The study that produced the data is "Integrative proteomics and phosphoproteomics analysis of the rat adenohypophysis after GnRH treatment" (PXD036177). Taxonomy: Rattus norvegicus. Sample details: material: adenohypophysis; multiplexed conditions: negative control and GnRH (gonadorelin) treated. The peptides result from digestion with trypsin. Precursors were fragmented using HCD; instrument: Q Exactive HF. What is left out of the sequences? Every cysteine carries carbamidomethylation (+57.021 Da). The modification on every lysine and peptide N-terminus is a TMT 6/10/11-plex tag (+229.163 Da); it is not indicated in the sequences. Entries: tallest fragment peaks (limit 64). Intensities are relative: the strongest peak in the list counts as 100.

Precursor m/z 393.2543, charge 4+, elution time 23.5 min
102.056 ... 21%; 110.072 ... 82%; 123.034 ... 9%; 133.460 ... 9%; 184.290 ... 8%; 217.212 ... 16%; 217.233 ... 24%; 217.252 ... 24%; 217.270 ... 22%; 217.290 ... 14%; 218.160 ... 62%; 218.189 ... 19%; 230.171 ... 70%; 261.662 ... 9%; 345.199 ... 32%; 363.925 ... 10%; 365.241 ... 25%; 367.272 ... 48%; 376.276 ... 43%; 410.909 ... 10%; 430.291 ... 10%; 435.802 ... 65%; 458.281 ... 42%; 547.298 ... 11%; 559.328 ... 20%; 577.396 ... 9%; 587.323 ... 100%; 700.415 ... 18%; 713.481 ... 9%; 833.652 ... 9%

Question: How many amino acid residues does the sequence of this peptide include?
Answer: 7 residues.

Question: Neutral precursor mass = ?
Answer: It is 1568.988 Da, since (m/z − 1.00728) × 4 gives that value.

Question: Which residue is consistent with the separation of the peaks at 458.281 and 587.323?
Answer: The spacing comes out at 129.042. That corresponds to glutamate (E), residue mass 129.043.

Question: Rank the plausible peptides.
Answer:
#1 DLEIHKK (confidence 0.99)

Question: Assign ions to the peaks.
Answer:
imm. E: 102.056
imm. H: 110.072
whole tag: 230.171
b1: 345.199
y2^2: 367.272
y1: 376.276
a2: 430.291
y3^2: 435.802
b2: 458.281
a3: 559.328
b3: 587.323
b4: 700.415

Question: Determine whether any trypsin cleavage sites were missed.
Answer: Cleavage did not occur after K6; the total is 1.

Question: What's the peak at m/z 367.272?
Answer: m/z 367.272, ion y2^2, the last 2 residues (KK), charge 2+.

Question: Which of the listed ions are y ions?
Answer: y1, y2 and y3.